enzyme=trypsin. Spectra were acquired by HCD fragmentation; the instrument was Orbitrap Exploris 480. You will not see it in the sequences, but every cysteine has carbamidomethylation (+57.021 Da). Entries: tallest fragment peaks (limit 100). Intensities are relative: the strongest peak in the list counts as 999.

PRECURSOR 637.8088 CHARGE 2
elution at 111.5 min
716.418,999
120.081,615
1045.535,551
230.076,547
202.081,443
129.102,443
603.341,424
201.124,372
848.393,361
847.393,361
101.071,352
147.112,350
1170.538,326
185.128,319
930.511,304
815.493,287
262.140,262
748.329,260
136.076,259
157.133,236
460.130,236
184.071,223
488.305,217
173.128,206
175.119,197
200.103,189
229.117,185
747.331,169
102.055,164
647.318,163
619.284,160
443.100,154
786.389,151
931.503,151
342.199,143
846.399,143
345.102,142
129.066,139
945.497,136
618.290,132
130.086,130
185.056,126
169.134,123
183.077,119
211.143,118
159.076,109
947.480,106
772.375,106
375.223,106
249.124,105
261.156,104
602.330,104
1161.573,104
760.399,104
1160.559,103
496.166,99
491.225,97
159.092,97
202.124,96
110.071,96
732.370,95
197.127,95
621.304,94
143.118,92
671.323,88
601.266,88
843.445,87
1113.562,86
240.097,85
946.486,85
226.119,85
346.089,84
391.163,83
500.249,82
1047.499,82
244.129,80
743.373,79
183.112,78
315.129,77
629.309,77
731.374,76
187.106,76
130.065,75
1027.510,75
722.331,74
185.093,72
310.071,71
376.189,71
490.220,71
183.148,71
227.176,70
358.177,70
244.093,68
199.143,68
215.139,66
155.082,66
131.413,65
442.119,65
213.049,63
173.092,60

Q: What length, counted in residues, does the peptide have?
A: 11 residues long.

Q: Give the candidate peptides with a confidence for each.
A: NDDDVLDLLDK (prob. 99%)

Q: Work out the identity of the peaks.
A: 147.112 y1, 262.140 y2, 375.223 y3, 488.305 y4, 603.341 y5, 716.418 y6, 815.493 y7, 930.511 y8, 1045.535 y9, 1160.559 y10, 230.076 b2, 345.102 b3, 460.130 b4, 129.102 y1-H2O, 130.086 y1-NH3, 244.129 y2-H2O, 213.049 b2-NH3, 442.119 b4-H2O, 443.100 b4-NH3, 202.081 a2, 342.199 internal-LDL, 346.089 internal-DDD

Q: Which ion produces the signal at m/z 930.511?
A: m/z 930.511, ion y8, the last 8 residues (DVLDLLDK), charge 1+.

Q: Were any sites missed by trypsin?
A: Missed cleavages: none.

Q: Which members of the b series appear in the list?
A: b2, b3 and b4.

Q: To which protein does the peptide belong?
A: Probable GTP-binding protein EngB (engB, Q1MM59, Rhizobium johnstonii), residues 138 to 148 (other genes whose proteins hold it: 1).